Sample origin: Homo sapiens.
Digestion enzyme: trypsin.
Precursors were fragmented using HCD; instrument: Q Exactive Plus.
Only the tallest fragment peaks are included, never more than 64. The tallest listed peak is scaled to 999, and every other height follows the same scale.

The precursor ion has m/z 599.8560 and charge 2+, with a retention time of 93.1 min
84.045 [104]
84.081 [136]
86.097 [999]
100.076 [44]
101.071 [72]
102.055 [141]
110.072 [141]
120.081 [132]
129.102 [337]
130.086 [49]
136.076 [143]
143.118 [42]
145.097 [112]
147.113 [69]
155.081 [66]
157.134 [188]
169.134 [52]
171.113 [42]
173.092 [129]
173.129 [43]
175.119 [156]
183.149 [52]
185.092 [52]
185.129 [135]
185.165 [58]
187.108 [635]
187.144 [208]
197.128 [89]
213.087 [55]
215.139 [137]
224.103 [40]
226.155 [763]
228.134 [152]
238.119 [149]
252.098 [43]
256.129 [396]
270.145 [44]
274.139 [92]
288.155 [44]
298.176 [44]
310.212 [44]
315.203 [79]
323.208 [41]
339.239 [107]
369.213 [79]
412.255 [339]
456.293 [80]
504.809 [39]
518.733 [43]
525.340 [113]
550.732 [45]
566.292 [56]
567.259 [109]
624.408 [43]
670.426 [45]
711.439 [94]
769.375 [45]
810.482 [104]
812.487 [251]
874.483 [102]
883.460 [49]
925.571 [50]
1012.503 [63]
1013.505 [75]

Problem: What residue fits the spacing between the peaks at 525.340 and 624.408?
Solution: The step is 99.068; valine (V) has residue mass 99.068 and matches it.

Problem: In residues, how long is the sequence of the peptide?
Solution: Length: 12 residues.

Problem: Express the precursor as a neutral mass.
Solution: M = (m/z − 1.00728) × 2 = 1197.697 Da.

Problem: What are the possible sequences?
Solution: ATTITSVLPKPA
Probability: 99%

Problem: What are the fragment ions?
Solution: K-NH3 immonium = 84.08, L/I immonium = 86.10, a2 = 145.10, b2-H2O = 155.08, b2 = 173.09, y2 = 187.11, int. TI-CO = 187.14, int. TI-H2O = 197.13, int. TI = 215.14, int. PK = 226.16, b3-H2O = 256.13, int. TSV-H2O = 270.15, b3 = 274.14, int. TSV = 288.16, y3-NH3 = 298.18, int. VLP = 310.21, y3 = 315.20, int. PKP = 323.21, int. LPK = 339.24, b4-H2O = 369.21, y4 = 412.26, y10-H2O++ = 504.81, y5 = 525.34, y6 = 624.41, y7 = 711.44, y8 = 812.49, y9 = 925.57